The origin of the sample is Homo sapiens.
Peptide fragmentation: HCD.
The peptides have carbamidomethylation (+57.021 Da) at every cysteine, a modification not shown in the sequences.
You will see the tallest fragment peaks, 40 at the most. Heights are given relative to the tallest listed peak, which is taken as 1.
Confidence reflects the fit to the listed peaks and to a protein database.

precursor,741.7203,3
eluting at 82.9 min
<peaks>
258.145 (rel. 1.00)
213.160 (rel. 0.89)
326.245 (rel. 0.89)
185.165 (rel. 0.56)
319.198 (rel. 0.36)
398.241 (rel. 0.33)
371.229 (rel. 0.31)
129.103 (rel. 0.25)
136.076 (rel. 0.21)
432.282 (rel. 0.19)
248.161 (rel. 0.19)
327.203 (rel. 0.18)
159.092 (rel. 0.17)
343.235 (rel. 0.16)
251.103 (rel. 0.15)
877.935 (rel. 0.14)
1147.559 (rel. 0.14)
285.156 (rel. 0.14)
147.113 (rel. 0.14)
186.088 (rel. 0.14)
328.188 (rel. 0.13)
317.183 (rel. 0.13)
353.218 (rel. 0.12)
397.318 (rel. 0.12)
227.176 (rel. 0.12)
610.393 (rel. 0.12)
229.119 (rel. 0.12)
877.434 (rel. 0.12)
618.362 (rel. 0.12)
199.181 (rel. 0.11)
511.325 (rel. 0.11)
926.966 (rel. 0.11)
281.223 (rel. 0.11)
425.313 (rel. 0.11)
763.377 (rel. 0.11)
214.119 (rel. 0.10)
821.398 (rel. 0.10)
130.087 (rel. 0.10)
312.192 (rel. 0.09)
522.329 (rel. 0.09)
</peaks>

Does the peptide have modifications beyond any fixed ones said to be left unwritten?
No modification to report.

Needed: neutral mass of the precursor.
2222.139 Da. Working: subtract the proton mass 1.00728 from the m/z, then multiply by 3.

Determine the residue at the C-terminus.
Lysine (K)

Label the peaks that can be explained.
147.113 y1 +K; 248.161 y2 +T; 319.198 y3 +A; 432.282 y4 +L; 618.362 y5 +W; 1147.559 y9; 763.377 y12^2+ +YSK; 877.434 y14^2+ +LD; 926.966 y15^2+ +V; 258.145 b3 +SGL; 371.229 b4 +L; 129.103 y1-18; 130.087 y1-17; 353.218 b4-18; 343.235 a4; 326.245 LLV internal; 328.188 VLD internal; 136.076 Y immonium; 159.092 W immonium; 877.935 y14^2+ M+1

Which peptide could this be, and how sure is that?
SGLLVLDYSKDYNHWLATK (near certain, 99%)